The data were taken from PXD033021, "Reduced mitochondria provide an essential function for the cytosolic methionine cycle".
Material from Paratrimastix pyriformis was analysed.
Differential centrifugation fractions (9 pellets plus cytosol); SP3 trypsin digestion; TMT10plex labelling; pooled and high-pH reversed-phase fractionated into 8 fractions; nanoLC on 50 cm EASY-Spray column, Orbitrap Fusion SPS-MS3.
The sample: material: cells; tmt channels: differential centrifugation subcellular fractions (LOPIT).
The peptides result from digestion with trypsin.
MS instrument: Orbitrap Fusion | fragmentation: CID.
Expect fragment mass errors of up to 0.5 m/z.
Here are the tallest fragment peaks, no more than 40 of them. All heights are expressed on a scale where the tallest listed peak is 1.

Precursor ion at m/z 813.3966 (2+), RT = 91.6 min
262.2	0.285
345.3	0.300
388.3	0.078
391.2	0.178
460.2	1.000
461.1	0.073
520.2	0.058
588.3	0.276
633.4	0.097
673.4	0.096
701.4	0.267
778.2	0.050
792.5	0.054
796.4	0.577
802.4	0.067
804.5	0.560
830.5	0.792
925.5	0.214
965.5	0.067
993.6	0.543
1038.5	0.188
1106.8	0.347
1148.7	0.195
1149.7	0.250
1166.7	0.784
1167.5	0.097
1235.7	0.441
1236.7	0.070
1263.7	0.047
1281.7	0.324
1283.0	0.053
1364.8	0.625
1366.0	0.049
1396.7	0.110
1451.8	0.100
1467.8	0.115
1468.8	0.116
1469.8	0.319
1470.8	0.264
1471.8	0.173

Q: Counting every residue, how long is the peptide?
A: The peptide is 11 residues long.

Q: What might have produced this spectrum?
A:
1. (+229.16)-DDQLEYLEESR (confident)

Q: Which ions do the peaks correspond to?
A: y2 = 262.2; b1 = 345.3; y3 = 391.2; b2 = 460.2; b2 isotope = 461.1; y4 = 520.2; b3 = 588.3; y5 = 633.4; a4 = 673.4; b4 = 701.4; y6 = 796.4; a5 = 802.4; precursor-H2O(2+) = 804.5; b5 = 830.5; y7 = 925.5; a6 = 965.5; b6 = 993.6; y8 = 1038.5; b7 = 1106.8; y9-H2O = 1148.7; y9-NH3 = 1149.7; y9 = 1166.7; y9 isotope = 1167.5; b8 = 1235.7; b8 isotope = 1236.7; y10-H2O = 1263.7; y10 = 1281.7; b9 = 1364.8; b10 = 1451.8